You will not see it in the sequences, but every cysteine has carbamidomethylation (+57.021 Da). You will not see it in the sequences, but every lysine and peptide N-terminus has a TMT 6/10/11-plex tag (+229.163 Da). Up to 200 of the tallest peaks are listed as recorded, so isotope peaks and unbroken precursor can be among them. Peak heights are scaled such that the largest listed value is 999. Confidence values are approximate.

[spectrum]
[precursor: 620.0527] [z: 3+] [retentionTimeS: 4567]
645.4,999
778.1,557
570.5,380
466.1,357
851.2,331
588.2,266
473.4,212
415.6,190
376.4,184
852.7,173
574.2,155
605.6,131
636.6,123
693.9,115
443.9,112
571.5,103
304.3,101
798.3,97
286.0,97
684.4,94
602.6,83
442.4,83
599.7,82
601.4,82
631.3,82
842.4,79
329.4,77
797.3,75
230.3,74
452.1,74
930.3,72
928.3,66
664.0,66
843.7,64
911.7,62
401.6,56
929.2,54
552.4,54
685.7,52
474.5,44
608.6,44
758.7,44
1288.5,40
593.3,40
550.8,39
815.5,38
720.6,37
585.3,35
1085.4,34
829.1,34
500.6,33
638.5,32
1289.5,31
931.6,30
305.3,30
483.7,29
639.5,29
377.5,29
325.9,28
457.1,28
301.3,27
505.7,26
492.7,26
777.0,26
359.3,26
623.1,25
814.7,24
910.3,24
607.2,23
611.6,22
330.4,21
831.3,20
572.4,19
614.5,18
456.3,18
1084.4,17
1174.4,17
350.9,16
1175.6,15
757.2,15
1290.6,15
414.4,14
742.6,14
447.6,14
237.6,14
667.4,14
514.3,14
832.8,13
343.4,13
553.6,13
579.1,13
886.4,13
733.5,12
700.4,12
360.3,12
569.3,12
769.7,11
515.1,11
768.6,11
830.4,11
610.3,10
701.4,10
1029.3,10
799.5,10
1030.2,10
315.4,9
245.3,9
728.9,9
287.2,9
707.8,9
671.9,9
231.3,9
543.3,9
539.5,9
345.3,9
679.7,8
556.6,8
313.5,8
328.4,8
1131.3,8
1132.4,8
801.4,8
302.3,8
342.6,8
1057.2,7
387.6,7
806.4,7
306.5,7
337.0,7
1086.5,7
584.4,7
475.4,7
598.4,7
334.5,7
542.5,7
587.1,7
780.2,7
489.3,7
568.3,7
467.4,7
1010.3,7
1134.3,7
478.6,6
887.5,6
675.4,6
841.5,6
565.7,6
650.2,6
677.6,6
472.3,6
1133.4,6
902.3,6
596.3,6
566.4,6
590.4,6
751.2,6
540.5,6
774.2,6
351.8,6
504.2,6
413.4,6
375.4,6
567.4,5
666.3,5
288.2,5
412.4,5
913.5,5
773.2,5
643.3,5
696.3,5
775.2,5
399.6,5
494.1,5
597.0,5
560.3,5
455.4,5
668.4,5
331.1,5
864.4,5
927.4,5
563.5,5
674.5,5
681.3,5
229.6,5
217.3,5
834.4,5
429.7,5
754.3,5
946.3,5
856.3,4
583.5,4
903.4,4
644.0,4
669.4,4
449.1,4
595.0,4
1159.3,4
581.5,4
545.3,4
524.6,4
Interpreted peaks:
y3^2+	286.0
y1-NH3	359.3
y1	376.4
y1 M+1	377.5
b3^2+	415.6
b4^2+	466.1
y2	473.4
y2 M+1	474.5
y3-H2O	552.4
y3-H2O M+1	553.6
y3	570.5
y3 M+1	571.5
b6^2+	588.2
b7^2+	645.4
y4	684.4
b8^2+	693.9
y9^2+	758.7
Matches:
1) LKETPFNPPK, probability 99%
Elemental formula: C79[13C]12H147N16[15N]3O21
Theoretical neutral mass: 1857.1333 Da
Error: +1.6 ppm
Explained intensity: 39%
Protein: Poly(A)-specific ribonuclease PARN (PARN, O95453)
Species: Homo sapiens
Stretches of unproven order: K2-E3, P5-F6

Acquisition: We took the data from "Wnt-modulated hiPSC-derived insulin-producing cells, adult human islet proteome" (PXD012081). The sample was prepared from Homo sapiens. Recorded for this sample: run type: fraction series; material: hiPSC-derived pancreatic endocrine cells and adult pancreatic islets (mixed in TMT pool); extract: basic pH reversed-phase peptide fraction. The proteins had been digested by trypsin. Instrument: Orbitrap Fusion, CID. Fragments were measured at unit resolution, so match them within 0.5 m/z.